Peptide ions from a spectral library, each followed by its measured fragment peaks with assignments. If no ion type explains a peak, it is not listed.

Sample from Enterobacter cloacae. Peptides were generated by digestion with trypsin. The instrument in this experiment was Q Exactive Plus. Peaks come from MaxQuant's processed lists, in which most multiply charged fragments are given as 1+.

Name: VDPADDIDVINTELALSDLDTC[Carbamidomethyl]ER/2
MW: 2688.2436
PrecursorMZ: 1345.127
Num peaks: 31
284.125 179 internal-DPA
399.153 423 internal-DPAD
464.194 56 y3
512.239 157 internal-PADDI
565.241 302 y4
595.238 62 b6-18
613.249 94 b6
627.265 462 internal-PADDID
698.337 80 a7
708.323 77 b7-18
726.333 406 b7
793.352 268 y6
823.347 56 b8-18
841.359 301 b8
908.380 111 y7
922.418 55 b9-18
940.430 348 b9
995.413 513 y8
1053.519 86 b10
1108.497 428 y9
1179.535 514 y10
1292.622 352 y11
1421.660 280 y12
1522.712 342 y13
1619.732 182 y14-17
1636.753 999 y14
1732.816 109 y15-17
1749.839 922 y15
1848.907 204 y16
1963.948 205 y17
2475.168 119 y22
Assignment confidence: confident, 99%

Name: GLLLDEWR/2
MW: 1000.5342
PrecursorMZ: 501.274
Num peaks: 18
84.045 41 imm. E-18
86.097 999 imm. L/I
102.056 91 imm. E
143.118 367 a2
158.093 21 y1-17
159.092 31 imm. W
171.113 186 b2
175.120 99 y1
199.181 122 internal-LL-28
227.176 44 internal-LL
284.197 105 b3
344.173 28 y2-17
361.199 155 y2
472.228 19 y3-18
490.243 154 y3
605.270 416 y4
718.354 473 y5
831.439 274 y6
Assignment confidence: confident, 99%